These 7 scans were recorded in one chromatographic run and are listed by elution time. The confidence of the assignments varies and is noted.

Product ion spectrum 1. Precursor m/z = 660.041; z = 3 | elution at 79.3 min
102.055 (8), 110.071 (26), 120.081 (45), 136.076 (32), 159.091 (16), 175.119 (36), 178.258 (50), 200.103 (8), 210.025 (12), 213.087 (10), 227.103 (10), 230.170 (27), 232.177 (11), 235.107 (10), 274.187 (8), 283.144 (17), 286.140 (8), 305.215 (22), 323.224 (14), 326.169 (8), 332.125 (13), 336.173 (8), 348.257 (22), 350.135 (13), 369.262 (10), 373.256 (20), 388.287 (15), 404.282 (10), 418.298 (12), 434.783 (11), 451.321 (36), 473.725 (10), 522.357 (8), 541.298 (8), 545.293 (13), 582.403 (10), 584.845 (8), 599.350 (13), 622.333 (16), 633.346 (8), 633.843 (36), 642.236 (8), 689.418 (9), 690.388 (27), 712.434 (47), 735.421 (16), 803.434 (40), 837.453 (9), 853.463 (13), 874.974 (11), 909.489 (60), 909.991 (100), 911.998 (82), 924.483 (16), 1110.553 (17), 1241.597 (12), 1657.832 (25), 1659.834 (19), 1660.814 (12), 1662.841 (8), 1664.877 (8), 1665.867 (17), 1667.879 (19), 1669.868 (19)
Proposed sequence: [TMTpro]-K[TMTpro]MWD[Dehydrated]DLPEVVR, probability 45% / [TMTpro]-K[TMTpro]MWDD[Dehydrated]LPEVVR, probability 45%
The doubt is over which residue is modified.
Taxon: Mus musculus
Interpreted peaks (first sequence):
102.055 8 immonium E
110.071 26 ?
120.081 45 ?
136.076 32 ?
159.091 16 immonium W
175.119 36 y1
178.258 50 ?
200.103 8 ?
210.025 12 ?
213.087 10 ?
227.103 10 ?
230.170 27 ?
232.177 11 ?
235.107 10 ?
274.187 8 y2
283.144 17 ?
286.140 8 ?
305.215 22 intact tag
323.224 14 ?
326.169 8 int. DLP
332.125 13 ?
336.173 8 ?
348.257 22 ?
350.135 13 ?
369.262 10 b1(2+)
373.256 20 y3
388.287 15 ?
404.282 10 ?
418.298 12 ?
434.783 11 b2(2+)
451.321 36 ?
473.725 10 ?
522.357 8 ?
541.298 8 ?
545.293 13 ?
582.403 10 ?
584.845 8 ?
599.350 13 y5
622.333 16 ?
633.346 8 ?
633.843 36 b5(2+)
642.236 8 ?
689.418 9 ?
690.388 27 b6(2+)
712.434 47 y6
735.421 16 ?
803.434 40 b8(2+)
837.453 9 ?
853.463 13 ?
874.974 11 ?
909.489 60 ?
909.991 100 ?
911.998 82 ?
924.483 16 y8
1110.553 17 y9
1241.597 12 y10
1657.832 25 ?
1659.834 19 ?
1660.814 12 ?
1662.841 8 ?
1664.877 8 ?
1665.867 17 ?
1667.879 19 ?
1669.868 19 ?

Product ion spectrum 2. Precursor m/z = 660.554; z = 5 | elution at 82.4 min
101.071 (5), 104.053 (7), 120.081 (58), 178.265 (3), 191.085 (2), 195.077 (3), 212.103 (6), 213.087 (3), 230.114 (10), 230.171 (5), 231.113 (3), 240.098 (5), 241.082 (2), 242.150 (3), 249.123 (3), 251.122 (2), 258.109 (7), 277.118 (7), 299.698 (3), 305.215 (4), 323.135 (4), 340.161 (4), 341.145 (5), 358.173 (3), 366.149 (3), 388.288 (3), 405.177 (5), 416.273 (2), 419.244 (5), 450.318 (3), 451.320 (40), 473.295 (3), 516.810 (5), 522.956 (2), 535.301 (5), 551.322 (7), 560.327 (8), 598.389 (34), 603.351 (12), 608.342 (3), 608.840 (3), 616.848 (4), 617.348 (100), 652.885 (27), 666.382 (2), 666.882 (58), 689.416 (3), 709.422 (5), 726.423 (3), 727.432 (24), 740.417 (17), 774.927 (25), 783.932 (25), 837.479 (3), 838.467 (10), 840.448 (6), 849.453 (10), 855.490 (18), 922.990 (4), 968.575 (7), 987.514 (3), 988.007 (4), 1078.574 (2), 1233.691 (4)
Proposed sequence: [TMTpro]-KRIEGGSSNVFSMFEQTQIQEFK[TMTpro], probability 70% / K[TMTpro]RIEGGSSNVFSMFEQTQIQEFK[TMTpro], probability 30%
The doubt is over which residue is modified.
Interpreted peaks (first sequence):
101.071 5 immonium Q
104.053 7 immonium M
120.081 58 immonium F
178.265 3 ?
191.085 2 ?
195.077 3 ?
212.103 6 int. QT-H2O
213.087 3 ?
230.114 10 int. QT
230.171 5 ?
231.113 3 ?
240.098 5 int. EQ-H2O
241.082 2 ?
242.150 3 int. QI
249.123 3 int. FE-CO
251.122 2 ?
258.109 7 int. EQ
277.118 7 int. FE
299.698 3 y2(2+)
305.215 4 intact tag
323.135 4 ?
340.161 4 int. QTQ-H2O
341.145 5 ?
358.173 3 int. QTQ
366.149 3 int. FSM
388.288 3 ?
405.177 5 int. FEQ
416.273 2 b4(2+)
419.244 5 y4-H2O(2+)
450.318 3 ?
451.320 40 y1
473.295 3 b6(2+)
516.810 5 b7(2+)
522.956 2 b12(3+)
535.301 5 ?
551.322 7 b8-H2O(2+)
560.327 8 b8(2+)
598.389 34 y2
603.351 12 ?
608.342 3 b9-H2O(2+)
608.840 3 b9-NH3(2+)
616.848 4 ?
617.348 100 b9(2+)
652.885 27 ?
666.382 2 ?
666.882 58 b10(2+)
689.416 3 ?
709.422 5 y3-H2O
726.423 3 ?
727.432 24 y3
740.417 17 b11(2+)
774.927 25 b12-H2O(2+)
783.932 25 b12(2+)
837.479 3 y4-H2O
838.467 10 y4-NH3
840.448 6 b13-H2O(2+)
849.453 10 b13(2+)
855.490 18 y4
922.990 4 b14(2+)
968.575 7 y5
987.514 3 b15(2+)
988.007 4 ?
1078.574 2 ?
1233.691 4 b9

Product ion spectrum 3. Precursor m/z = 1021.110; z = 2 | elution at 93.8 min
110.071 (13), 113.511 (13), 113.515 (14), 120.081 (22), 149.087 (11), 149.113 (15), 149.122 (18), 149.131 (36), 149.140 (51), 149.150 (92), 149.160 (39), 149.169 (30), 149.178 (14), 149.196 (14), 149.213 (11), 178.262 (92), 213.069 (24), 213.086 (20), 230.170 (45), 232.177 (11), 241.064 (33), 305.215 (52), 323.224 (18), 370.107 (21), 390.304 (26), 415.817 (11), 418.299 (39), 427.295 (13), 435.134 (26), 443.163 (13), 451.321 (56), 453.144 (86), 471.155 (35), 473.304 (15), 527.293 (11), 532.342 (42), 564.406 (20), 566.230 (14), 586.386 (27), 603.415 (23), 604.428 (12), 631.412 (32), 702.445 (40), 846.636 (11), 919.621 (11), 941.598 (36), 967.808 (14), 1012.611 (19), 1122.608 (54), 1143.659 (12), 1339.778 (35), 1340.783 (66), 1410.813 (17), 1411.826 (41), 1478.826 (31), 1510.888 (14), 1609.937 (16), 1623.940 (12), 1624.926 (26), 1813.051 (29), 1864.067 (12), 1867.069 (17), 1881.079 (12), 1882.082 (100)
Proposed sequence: [TMTpro]-LNVAPVSDIIEIK[TMTpro] with a sodium ion in place of a proton (+21.982 Da) (unlocalised), probability 90%
Taxon: Mus musculus
Interpreted peaks:
110.071 13 ?
113.511 13 ?
113.515 14 ?
120.081 22 ?
149.087 11 ?
149.113 15 ?
149.122 18 ?
149.131 36 ?
149.140 51 ?
149.150 92 ?
149.160 39 ?
149.169 30 ?
149.178 14 ?
149.196 14 ?
149.213 11 ?
178.262 92 ?
213.069 24 ?
213.086 20 ?
230.170 45 ?
232.177 11 ?
241.064 33 ?
305.215 52 intact tag
323.224 18 ?
370.107 21 ?
390.304 26 a1
415.817 11 ?
418.299 39 b1
427.295 13 ?
435.134 26 ?
443.163 13 ?
451.321 56 y1
453.144 86 ?
471.155 35 ?
473.304 15 ?
527.293 11 ?
532.342 42 b2
564.406 20 y2
566.230 14 ?
586.386 27 ?
603.415 23 a3
604.428 12 ?
631.412 32 b3
702.445 40 b4
846.636 11 ?
919.621 11 y5
941.598 36 ?
967.808 14 ?
1012.611 19 prec-NH3(2+)
1122.608 54 b8
1143.659 12 y7
1339.778 35 y9
1340.783 66 ?
1410.813 17 y10
1411.826 41 ?
1478.826 31 ?
1510.888 14 ?
1609.937 16 ?
1623.940 12 y12
1624.926 26 ?
1813.051 29 ?
1864.067 12 ?
1867.069 17 ?
1881.079 12 ?
1882.082 100 ?

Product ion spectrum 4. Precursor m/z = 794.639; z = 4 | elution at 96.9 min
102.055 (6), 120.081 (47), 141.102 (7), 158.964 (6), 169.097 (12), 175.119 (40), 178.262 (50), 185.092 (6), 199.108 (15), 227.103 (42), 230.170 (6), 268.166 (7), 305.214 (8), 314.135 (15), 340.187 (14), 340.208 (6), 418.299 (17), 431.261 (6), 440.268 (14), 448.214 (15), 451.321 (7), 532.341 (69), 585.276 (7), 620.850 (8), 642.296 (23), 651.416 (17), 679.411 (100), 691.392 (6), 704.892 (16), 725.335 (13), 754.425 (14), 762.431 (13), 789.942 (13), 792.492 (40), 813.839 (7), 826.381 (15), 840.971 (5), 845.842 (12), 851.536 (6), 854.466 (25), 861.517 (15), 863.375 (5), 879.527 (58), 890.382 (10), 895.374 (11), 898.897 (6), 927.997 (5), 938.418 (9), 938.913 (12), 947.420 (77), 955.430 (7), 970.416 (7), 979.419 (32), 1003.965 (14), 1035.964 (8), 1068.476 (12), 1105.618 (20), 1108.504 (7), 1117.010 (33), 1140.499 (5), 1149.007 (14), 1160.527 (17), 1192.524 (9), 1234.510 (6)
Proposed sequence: [TMTpro]-LNFLSPELPAVAEFSTNETM[Oxidation]GHSADR with a sodium ion in place of a proton (+21.982 Da) (unlocalised), probability 90%
Taxon: Mus musculus
Interpreted peaks:
102.055 6 immonium E
120.081 47 immonium F
141.102 7 int. PA-CO
158.964 6 ?
169.097 12 int. PA
175.119 40 y1
178.262 50 ?
185.092 6 int. SP
199.108 15 int. PE-CO
227.103 42 int. PE
230.170 6 ?
268.166 7 int. PAV
305.214 8 intact tag
314.135 15 int. SPE
340.187 14 int. PEL
340.208 6 ?
418.299 17 b1
431.261 6 ?
440.268 14 ?
448.214 15 y4
451.321 7 ?
532.341 69 b2
585.276 7 y5
620.850 8 ?
642.296 23 y6
651.416 17 a3
679.411 100 b3
691.392 6 ?
704.892 16 ?
725.335 13 y7-CH4SO
754.425 14 ?
762.431 13 ?
789.942 13 ?
792.492 40 b4
813.839 7 y15-CH4SO(2+)
826.381 15 y8-CH4SO
840.971 5 ?
845.842 12 y15(2+)
851.536 6 a5
854.466 25 ?
861.517 15 b5-H2O
863.375 5 y16-CH4SO(2+)
879.527 58 b5
890.382 10 y8
895.374 11 y16(2+)
898.897 6 ?
927.997 5 ?
938.418 9 ?
938.913 12 ?
947.420 77 y18-CH4SO(2+)
955.430 7 ?
970.416 7 y18-H2O(2+)
979.419 32 y18(2+)
1003.965 14 y19-CH4SO(2+)
1035.964 8 y19(2+)
1068.476 12 ?
1105.618 20 b7
1108.504 7 ?
1117.010 33 y21-CH4SO(2+)
1140.499 5 y21-NH3(2+)
1149.007 14 y21(2+)
1160.527 17 y22-CH4SO(2+)
1192.524 9 y22(2+)
1234.510 6 y11

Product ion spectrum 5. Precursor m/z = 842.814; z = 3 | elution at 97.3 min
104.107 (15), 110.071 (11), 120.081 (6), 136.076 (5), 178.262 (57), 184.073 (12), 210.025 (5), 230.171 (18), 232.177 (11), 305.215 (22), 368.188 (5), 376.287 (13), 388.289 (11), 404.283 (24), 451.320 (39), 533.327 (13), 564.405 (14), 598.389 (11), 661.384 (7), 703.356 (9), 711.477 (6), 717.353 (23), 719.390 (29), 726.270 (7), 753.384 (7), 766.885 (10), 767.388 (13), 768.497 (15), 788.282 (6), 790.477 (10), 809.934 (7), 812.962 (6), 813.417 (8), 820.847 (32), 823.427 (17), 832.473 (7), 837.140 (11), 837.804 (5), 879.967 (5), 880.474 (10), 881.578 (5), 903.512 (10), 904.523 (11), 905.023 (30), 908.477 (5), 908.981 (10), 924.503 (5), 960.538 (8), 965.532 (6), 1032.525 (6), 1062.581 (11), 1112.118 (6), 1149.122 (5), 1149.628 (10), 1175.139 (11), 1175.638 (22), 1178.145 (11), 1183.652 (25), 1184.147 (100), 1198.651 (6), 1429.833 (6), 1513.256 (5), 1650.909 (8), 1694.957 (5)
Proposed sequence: [TMTpro]-VEADLAGHGQEVLIGLFK[TMTpro] with a sodium ion in place of a proton (+21.982 Da) (unlocalised), probability 90%
Taxon: Mus musculus
Interpreted peaks:
104.107 15 ?
110.071 11 immonium H
120.081 6 immonium F
136.076 5 ?
178.262 57 ?
184.073 12 ?
210.025 5 ?
230.171 18 ?
232.177 11 ?
305.215 22 intact tag
368.188 5 ?
376.287 13 a1
388.289 11 ?
404.283 24 b1
451.320 39 y1
533.327 13 b2
564.405 14 ?
598.389 11 y2
661.384 7 ?
703.356 9 ?
711.477 6 y3
717.353 23 b11(2+)
719.390 29 b4
726.270 7 ?
753.384 7 ?
766.885 10 b12(2+)
767.388 13 b12(2+) 13C
768.497 15 y4
788.282 6 ?
790.477 10 ?
809.934 7 ?
812.962 6 ?
813.417 8 ?
820.847 32 ?
823.427 17 b13(2+)
832.473 7 b5
837.140 11 prec-NH3(3+)
837.804 5 ?
879.967 5 b14(2+)
880.474 10 b14(2+) 13C
881.578 5 y5
903.512 10 b6
904.523 11 y14(2+)
905.023 30 ?
908.477 5 b15(2+)
908.981 10 b15(2+) 13C
924.503 5 ?
960.538 8 b7
965.532 6 ?
1032.525 6 ?
1062.581 11 ?
1112.118 6 ?
1149.122 5 ?
1149.628 10 ?
1175.139 11 ?
1175.638 22 ?
1178.145 11 ?
1183.652 25 ?
1184.147 100 ?
1198.651 6 ?
1429.833 6 y10
1513.256 5 ?
1650.909 8 ?
1694.957 5 y13

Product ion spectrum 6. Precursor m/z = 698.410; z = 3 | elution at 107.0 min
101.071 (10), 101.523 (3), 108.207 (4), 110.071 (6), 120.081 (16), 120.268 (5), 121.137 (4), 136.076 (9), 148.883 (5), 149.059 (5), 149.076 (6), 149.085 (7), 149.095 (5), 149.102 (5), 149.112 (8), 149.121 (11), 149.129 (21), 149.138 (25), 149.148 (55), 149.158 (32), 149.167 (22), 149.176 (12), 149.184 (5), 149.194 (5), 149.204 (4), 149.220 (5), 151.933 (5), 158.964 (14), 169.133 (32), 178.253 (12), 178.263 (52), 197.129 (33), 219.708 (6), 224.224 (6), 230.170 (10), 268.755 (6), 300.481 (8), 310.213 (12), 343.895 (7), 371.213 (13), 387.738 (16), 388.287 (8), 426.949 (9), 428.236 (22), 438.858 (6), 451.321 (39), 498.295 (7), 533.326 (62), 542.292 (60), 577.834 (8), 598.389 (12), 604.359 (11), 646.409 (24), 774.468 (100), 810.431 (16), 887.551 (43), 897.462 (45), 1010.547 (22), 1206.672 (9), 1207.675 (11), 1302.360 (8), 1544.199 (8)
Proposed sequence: [TMTpro]-LDIQLPVISD[Dehydrated]DFK[TMTpro], probability 45% / [TMTpro]-LDIQLPVISDD[Dehydrated]FK[TMTpro], probability 45%
The doubt is over which residue is modified.
Taxon: Mus musculus
Interpreted peaks (first sequence):
101.071 10 immonium Q
101.523 3 ?
108.207 4 ?
110.071 6 ?
120.081 16 immonium F
120.268 5 ?
121.137 4 ?
136.076 9 ?
148.883 5 ?
149.059 5 ?
149.076 6 ?
149.085 7 ?
149.095 5 ?
149.102 5 ?
149.112 8 ?
149.121 11 ?
149.129 21 ?
149.138 25 ?
149.148 55 ?
149.158 32 ?
149.167 22 ?
149.176 12 ?
149.184 5 ?
149.194 5 ?
149.204 4 ?
149.220 5 ?
151.933 5 ?
158.964 14 ?
169.133 32 ?
178.253 12 ?
178.263 52 ?
197.129 33 ?
219.708 6 ?
224.224 6 ?
230.170 10 ?
268.755 6 ?
300.481 8 ?
310.213 12 int. LPV
343.895 7 ?
371.213 13 ?
387.738 16 ?
388.287 8 ?
426.949 9 ?
428.236 22 ?
438.858 6 ?
451.321 39 y1
498.295 7 ?
533.326 62 b2
542.292 60 ?
577.834 8 ?
598.389 12 y2
604.359 11 ?
646.409 24 b3
774.468 100 b4
810.431 16 y4
887.551 43 b5
897.462 45 y5
1010.547 22 y6
1206.672 9 y8
1207.675 11 y8 13C
1302.360 8 ?
1544.199 8 ?

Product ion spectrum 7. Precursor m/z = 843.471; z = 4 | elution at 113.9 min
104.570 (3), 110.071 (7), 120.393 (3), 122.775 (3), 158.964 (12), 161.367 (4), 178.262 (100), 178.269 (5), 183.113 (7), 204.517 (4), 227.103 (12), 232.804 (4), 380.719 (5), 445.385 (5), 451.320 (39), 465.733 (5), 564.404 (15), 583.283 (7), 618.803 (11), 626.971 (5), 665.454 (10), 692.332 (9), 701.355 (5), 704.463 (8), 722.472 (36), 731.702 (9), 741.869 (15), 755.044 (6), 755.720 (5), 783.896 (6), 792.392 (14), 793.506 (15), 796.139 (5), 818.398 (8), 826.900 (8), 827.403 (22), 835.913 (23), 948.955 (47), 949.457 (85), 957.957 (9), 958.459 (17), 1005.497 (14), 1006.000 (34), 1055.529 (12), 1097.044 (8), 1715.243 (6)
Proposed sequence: [TMTpro]-ND[Dehydrated]ANPETHAFVTSPEIVTALAIAGTLK[TMTpro], probability 75% / [TMTpro]-NDANPET[Dehydrated]HAFVTSPEIVTALAIAGTLK[TMTpro], probability 5%
The doubt is over which residue is modified.
Interpreted peaks (first sequence):
104.570 3 ?
110.071 7 immonium H
120.393 3 ?
122.775 3 ?
158.964 12 ?
161.367 4 ?
178.262 100 ?
178.269 5 ?
183.113 7 ?
204.517 4 ?
227.103 12 int. PE
232.804 4 ?
380.719 5 ?
445.385 5 ?
451.320 39 y1
465.733 5 ?
564.404 15 y2
583.283 7 b8(2+)
618.803 11 b9(2+)
626.971 5 ?
665.454 10 y3
692.332 9 b10(2+)
701.355 5 b4
704.463 8 y4-H2O
722.472 36 y4
731.702 9 ?
741.869 15 b11(2+)
755.044 6 ?
755.720 5 ?
783.896 6 ?
792.392 14 b12(2+)
793.506 15 y5
796.139 5 ?
818.398 8 ?
826.900 8 b13-H2O(2+)
827.403 22 b13-NH3(2+)
835.913 23 b13(2+)
948.955 47 b15(2+)
949.457 85 b15(2+) 13C
957.957 9 ?
958.459 17 ?
1005.497 14 b16(2+)
1006.000 34 ?
1055.529 12 ?
1097.044 8 b18-NH3(2+)
1715.243 6 ?

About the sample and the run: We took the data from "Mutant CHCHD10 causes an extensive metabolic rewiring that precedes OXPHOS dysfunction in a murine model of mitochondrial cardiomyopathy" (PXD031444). The material is from Mus musculus. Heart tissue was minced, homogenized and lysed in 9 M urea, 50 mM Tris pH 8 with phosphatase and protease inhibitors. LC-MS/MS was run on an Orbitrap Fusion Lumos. The sample: material: heart. The protein sample was treated with trypsin for digestion. Fragmentation by HCD; spectra measured on Orbitrap Fusion Lumos.